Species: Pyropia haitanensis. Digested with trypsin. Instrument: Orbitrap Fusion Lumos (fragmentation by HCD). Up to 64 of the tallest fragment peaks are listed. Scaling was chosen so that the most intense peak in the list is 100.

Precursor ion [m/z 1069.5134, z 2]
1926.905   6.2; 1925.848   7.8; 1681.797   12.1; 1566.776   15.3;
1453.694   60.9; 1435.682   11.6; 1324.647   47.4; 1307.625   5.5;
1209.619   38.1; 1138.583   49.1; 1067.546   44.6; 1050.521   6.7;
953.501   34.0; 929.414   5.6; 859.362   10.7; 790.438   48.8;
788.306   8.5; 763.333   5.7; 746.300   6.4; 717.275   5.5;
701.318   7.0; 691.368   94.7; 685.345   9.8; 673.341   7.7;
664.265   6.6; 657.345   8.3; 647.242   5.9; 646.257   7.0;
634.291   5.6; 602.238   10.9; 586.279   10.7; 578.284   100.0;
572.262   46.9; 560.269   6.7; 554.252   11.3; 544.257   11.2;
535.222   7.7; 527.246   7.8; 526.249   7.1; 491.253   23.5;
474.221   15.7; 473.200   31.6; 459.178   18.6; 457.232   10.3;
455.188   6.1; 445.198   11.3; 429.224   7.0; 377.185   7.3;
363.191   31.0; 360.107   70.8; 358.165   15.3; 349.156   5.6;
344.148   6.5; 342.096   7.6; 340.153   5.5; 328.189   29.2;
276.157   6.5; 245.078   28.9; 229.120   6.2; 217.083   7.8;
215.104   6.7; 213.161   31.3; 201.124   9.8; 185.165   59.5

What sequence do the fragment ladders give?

Precursor m/z = 1069.5134, charge = 2+, neutral mass = 2137.012 Da.

y series, reading in from the C-terminus, initial value water plus a proton (19.018):
y2 276.157: +257.139 = a gap consistent with E + K, or R + T
y3 363.191: +87.034 = S
y4 491.253: +128.062 = Q
y5 578.284: +87.031 = S
y6 691.368: +113.084 = L/I
y7 790.438: +99.070 = V
y8 953.501: +163.063 = Y
y9 1067.546: +114.045 = N
y10 1138.583: +71.037 = A
y11 1209.619: +71.036 = A
y12 1324.647: +115.028 = D
y13 1453.694: +129.047 = E
y14 1566.776: +113.082 = L/I
y15 1681.797: +115.021 = D
Subtract the last y ion from the whole peptide (MH+): 456.22 = a stretch that the mass alone does not identify

The b ladder begins at 1.007 (a proton) and is read from the N-terminus:
b2 213.161: +212.154 = a gap consistent with L/I + V
b3 328.189: +115.028 = D
b4 457.232: +129.043 = E
b5 572.262: +115.030 = D
b6 685.345: +113.083 = L/I
b8 929.414: +244.069 = a gap consistent with D + E, or M(+15.99) + P

Putting the steps together: <gap 212.154>DEDLEDAANYVLSQS<gap 257.139>. This is not a full sequence. L = Leu or Ile.

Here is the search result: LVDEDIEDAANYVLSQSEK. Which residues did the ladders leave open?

- LV: calculated 212.152, observed 212.154
- EK: calculated 257.138, observed 257.139
Its calculated mass is 2137.006 Da, and the precursor gives 2137.012.

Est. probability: 99%
Peak annotations:
a2+	185.17
int. LS	201.12
b2+	213.16
int. VD	215.10
int. SE	217.08
int. DI	229.12
int. DE	245.08
y2+	276.16
b3+	328.19
int. EDI-H2O	340.15
int. DED-H2O	342.10
int. VDE	344.15
int. ANY	349.16
int. EDI	358.17
int. DED	360.11
y3+	363.19
int. NYV	377.19
b4+	457.23
int. VDED	459.18
y4-NH3+	474.22
y4+	491.25
b5-H2O+	554.25
y5-H2O+	560.27
b5+	572.26
y5+	578.28
b6+	685.35
y6+	691.37
y7+	790.44
b8+	929.41
y8+	953.50
y9-NH3+	1050.52
y9+	1067.55
y10+	1138.58
y11+	1209.62
y12-NH3+	1307.63
y12+	1324.65
y13-H2O+	1435.68
y13+	1453.69
y14+	1566.78
y15+	1681.80